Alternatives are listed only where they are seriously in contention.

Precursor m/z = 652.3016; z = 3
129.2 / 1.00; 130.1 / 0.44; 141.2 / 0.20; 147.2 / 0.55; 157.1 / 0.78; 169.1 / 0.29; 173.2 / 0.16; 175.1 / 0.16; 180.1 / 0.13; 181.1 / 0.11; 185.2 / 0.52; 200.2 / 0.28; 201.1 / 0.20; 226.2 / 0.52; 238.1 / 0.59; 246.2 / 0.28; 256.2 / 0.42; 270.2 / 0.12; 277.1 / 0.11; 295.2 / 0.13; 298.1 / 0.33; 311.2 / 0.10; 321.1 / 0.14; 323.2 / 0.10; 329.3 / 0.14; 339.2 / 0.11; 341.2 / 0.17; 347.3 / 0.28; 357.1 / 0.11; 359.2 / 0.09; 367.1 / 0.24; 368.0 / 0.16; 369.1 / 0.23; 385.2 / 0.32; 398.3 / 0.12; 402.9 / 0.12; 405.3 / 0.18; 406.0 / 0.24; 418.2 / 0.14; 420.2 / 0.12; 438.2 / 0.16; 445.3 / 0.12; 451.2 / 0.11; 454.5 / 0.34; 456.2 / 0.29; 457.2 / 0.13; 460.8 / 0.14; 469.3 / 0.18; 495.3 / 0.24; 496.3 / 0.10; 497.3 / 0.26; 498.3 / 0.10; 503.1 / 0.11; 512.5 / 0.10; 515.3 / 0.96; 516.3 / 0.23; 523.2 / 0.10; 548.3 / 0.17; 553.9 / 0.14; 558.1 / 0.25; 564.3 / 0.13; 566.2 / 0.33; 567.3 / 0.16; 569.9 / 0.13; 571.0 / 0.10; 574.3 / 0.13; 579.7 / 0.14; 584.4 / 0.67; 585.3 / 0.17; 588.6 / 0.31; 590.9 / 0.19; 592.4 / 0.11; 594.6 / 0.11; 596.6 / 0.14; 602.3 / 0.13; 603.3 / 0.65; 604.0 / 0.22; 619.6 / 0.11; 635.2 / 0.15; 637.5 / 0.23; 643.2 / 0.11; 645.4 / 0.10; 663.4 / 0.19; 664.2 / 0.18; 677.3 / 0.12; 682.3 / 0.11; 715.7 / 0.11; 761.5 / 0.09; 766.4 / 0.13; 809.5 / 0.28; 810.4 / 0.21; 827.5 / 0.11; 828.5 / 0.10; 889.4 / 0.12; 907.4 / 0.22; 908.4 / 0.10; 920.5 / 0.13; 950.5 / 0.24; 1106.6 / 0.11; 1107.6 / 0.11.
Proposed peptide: SPAEAKS(+79.97)PAEPKS(+79.97)PATVK, probability 98%
Modifications: phosphorylation on S7 and phosphorylation on S13
Elemental formula: C78H133N21O33P2
Calculated monoisotopic mass: 1953.8850 Da
Cleavages seen: 12 of 17
Protein's organism: Mus musculus
Neutral mass: 1953.883 Da
Order not fixed by the main ion series: S1-P2, K6-E10
Peak assignments:
- 129.2: y1-H2O
- 147.2: y1
- 157.1: a2
- 185.2: b2
- 238.1: b3-H2O
- 246.2: y2
- 256.2: b3
- 329.3: y3-H2O
- 347.3: y3
- 385.2: b4
- 418.2: y4
- 438.2: b5-H2O
- 454.5: y8++
- 456.2: b5
- 497.3: y5-H2O
- 515.3: y5
- 516.3: y5 13C
- 584.4: b6 or y6-H3PO4
- 588.6: b12-H3PO4++
- 637.5: b12++ or y12-H3PO4++
- 682.3: y6
- 809.5: y8-H3PO4
- 810.4: y7
- 907.4: y8
- 908.4: y8 13C
- 950.5: b10-H3PO4

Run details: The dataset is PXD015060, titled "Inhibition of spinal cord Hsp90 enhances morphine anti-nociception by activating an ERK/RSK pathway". The analysed material came from Mus musculus. Spinal cord lysates (100 µg) separated by 10% SDS-PAGE, Coomassie stained, each lane cut into six slices, in-gel trypsin digestion, C18 desalting; LC-MS/MS on Orbitrap Fusion Lumos. Sample details: material: spinal cord lysate; extract: SDS-PAGE gel slice, in-gel trypsin digest. Note that the instrument was Orbitrap Fusion Lumos. Fragments were measured at unit resolution, so match them within 0.5 m/z.